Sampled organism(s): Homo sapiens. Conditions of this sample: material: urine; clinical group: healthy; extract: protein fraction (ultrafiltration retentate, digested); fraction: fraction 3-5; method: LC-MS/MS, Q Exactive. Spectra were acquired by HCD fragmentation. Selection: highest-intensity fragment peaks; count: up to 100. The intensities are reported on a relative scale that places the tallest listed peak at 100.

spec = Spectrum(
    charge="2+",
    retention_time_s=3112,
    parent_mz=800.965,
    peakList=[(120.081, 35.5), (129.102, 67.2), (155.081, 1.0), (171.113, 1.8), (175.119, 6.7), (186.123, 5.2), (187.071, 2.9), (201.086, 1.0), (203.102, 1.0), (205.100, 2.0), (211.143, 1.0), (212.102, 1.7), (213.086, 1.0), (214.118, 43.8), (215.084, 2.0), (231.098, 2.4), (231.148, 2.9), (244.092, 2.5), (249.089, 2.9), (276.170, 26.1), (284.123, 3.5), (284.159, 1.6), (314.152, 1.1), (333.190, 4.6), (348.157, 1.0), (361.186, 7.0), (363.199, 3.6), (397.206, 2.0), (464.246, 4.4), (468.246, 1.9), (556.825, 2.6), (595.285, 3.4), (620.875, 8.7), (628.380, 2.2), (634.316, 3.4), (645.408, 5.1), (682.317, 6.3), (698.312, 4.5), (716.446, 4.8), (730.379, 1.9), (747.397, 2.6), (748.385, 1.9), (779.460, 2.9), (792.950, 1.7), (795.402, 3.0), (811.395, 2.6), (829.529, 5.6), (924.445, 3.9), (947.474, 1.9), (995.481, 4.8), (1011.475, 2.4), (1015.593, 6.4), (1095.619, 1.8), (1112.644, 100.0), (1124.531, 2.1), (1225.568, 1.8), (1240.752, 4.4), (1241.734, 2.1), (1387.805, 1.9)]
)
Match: (carb)-GLFKPGEIAPLLFR
Estimated probability: 99%
Modified residues: carbamylation on the N-terminus; Calculated monoisotopic mass: 1599.9137 Da; Backbone bonds with an ion: 8 of 13; Precursor neutral mass: 1599.915 Da
What each peak is: y1 at 175.119, y5 at 645.408, y6 at 716.446, y7 at 829.529, y9 at 1015.593, y10 at 1112.644, y10++ at 556.825, y11++ at 620.875, y12 at 1387.805, b2 at 214.118, b3 at 361.186, y5-NH3 at 628.380, y10-NH3 at 1095.619, a2 at 186.123, a3 at 333.190, int(PG) at 155.081, int(GE) at 187.071, int(PL) at 211.143, int(FK) at 276.170, int(PGE) at 284.123, int(PGEI) at 397.206, int(PGEIA) at 468.246, imm. F at 120.081